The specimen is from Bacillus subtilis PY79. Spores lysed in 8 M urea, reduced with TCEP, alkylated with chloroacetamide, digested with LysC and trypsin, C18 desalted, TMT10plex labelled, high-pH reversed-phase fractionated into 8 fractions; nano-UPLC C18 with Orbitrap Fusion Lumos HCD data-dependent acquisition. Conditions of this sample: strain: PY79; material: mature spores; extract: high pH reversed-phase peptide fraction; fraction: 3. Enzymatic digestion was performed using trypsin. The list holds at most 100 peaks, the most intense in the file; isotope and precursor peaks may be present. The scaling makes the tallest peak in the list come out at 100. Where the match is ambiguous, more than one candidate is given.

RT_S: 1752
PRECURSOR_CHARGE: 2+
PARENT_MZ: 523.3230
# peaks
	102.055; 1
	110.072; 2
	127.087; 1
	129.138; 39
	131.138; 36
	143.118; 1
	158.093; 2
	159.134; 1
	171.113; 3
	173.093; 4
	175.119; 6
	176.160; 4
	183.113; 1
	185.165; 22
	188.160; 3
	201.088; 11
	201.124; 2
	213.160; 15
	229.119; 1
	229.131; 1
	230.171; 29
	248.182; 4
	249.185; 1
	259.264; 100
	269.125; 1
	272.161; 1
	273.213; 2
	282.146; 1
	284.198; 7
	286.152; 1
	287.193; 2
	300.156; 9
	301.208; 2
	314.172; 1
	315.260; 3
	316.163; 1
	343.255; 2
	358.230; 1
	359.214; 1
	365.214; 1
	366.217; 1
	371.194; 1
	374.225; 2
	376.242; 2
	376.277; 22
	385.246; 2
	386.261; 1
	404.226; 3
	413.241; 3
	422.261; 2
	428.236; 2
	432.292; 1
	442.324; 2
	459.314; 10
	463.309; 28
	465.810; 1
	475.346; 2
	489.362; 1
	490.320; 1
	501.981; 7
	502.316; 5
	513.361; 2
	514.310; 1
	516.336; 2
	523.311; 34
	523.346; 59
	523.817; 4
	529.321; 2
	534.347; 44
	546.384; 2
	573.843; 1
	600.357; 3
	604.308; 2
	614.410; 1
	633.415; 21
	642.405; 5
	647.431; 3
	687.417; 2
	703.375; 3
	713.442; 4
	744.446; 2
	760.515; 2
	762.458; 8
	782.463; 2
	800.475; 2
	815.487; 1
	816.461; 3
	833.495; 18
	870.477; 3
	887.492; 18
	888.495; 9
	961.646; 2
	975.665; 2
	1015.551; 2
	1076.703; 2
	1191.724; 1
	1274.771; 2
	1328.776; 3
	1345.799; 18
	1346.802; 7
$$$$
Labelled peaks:
534.35 → y3+
129.14 → reporter ion
131.14 → reporter ion
230.17 → intact tag
463.31 → y2+
185.17 → a2+
376.28 → y1+
633.42 → y4+
833.50 → y6+
213.16 → b2+
300.16 → int(VAE)
762.46 → y5+
284.20 → b3+
413.24 → b4+
744.45 → y5-H2O+
516.34 → y3-H2O+
385.25 → a4+
371.19 → int(AEVA)
102.06 → imm(E)
282.15 → int(VAE-H2O)
815.49 → y6-H2O+
Candidates, best first:
1. LVAEVASK[+229.1629] [0.99]
Modified residues: a TMT 6/10/11-plex tag on K8
Precursor error: -6.5 ppm
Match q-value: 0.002
Protein match: Chaperonin GroEL (groEL, P28598)
Organism: Bacillus subtilis